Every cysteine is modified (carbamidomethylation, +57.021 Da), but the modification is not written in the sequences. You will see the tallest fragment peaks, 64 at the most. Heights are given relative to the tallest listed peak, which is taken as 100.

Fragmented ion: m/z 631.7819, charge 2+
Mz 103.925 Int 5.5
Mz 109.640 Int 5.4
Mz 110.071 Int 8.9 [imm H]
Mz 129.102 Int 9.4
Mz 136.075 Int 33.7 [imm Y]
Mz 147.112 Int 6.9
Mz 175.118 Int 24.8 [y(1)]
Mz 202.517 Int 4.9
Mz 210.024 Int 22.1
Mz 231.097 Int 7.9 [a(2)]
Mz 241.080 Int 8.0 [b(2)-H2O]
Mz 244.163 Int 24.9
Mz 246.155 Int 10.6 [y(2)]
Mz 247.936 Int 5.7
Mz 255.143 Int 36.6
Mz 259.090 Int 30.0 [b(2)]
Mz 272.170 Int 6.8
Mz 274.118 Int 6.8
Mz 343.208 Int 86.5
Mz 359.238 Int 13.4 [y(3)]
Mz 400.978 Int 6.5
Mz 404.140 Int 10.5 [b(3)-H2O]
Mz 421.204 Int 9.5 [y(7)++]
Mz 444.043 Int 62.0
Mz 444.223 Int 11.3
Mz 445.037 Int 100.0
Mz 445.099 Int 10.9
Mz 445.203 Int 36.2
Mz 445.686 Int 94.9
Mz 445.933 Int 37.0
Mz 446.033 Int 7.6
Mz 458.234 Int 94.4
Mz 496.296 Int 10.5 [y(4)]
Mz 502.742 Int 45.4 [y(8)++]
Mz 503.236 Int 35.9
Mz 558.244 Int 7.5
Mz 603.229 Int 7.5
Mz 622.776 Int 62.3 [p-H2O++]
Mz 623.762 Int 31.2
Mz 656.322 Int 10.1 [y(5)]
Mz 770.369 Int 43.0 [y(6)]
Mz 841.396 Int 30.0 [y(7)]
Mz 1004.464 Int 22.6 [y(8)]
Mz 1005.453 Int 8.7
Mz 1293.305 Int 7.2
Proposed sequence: EEYANCHLAR
Chance of being right: 0.99
PTMs: only the fixed ones
Chemical formula: C52H79N17O18S
Calculated monoisotopic mass: 1261.5510 Da
Mass error: -1.4 ppm
Share of listed intensity explained: 33%
Backbone bonds with an ion: 8 of 9
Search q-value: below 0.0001
Protein match: Serotransferrin (TF, P02787)
Species: Homo sapiens
Neutral mass: 1261.549 Da
Specificity: one end was not made by the enzyme
Residues the ladder does not order: none

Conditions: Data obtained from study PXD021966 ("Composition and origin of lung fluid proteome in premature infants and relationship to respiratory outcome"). Organism(s): Homo sapiens. Global proteomics of tracheal aspirate and plasma from intubated extremely premature infants with lung injury, to find the composition and origin of lung fluid proteins and candidate biomarkers of later respiratory outcome. This deposit contains tracheal aspirate and plasma runs from different infants. Sample details: material: tracheal aspirate; clinical group: intubated premature infant with lung injury. Peptides were produced with trypsin as the protease. For these measurements the instrument was Q Exactive and fragmentation was done by HCD.